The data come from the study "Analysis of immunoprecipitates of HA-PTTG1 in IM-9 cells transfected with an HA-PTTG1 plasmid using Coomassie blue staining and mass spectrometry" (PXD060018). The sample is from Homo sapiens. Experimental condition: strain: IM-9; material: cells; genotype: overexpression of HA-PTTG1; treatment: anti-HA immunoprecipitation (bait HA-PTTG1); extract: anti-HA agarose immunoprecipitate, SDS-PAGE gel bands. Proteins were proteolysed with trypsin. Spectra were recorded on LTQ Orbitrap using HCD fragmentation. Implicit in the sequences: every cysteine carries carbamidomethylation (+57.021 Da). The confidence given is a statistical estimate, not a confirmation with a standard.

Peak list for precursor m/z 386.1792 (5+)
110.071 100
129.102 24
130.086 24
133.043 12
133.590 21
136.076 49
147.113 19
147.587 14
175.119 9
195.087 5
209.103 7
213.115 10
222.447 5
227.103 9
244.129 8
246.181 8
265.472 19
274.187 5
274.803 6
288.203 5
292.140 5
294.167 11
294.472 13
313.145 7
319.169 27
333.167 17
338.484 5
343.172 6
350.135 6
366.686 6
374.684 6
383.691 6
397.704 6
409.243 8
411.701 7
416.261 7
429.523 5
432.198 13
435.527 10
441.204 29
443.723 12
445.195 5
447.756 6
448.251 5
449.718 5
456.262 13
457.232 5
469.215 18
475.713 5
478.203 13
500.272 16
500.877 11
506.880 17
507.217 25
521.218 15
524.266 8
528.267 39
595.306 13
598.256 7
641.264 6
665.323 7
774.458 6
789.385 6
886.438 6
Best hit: RHYAHTDCPGHADYVK, 99%
Calculated monoisotopic mass: 1925.8591 Da; Precursor error: +0.3 ppm; Bonds covered: 14 of 15; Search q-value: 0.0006; Protein: Elongation factor Tu, mitochondrial (TUFM, P49411); Measured neutral mass: 1925.860 Da; Cleavage: one end was not made by the enzyme; Stretches of unproven order: R1-H2
Peak assignments: 110.071 imm H; 129.102 y1-H2O; 130.086 y1-NH3; 133.043 imm C(cam); 136.076 imm Y; 147.113 y1; 147.587 b2++; 195.087 int. GH; 209.103 int. AH; 222.447 b5+++; 246.181 y2; 292.140 int. PGH; 294.167 b2; 294.472 b7+++; 333.167 b5++; 350.135 int. ADY; 366.686 y6++; 374.684 b6-H2O++; 383.691 b6++; 409.243 y3; 432.198 b7-H2O++; 441.204 b7++; 443.723 y8++; 457.232 b3; 478.203 int. PGHAD; 500.272 a4; 506.880 b13+++; 507.217 b13+++ iso1; 521.218 b8++; 524.266 y4; 528.267 b4; 595.306 y5; 598.256 b10++; 641.264 int. PGHADY; 665.323 b5; 789.385 y7; 886.438 y8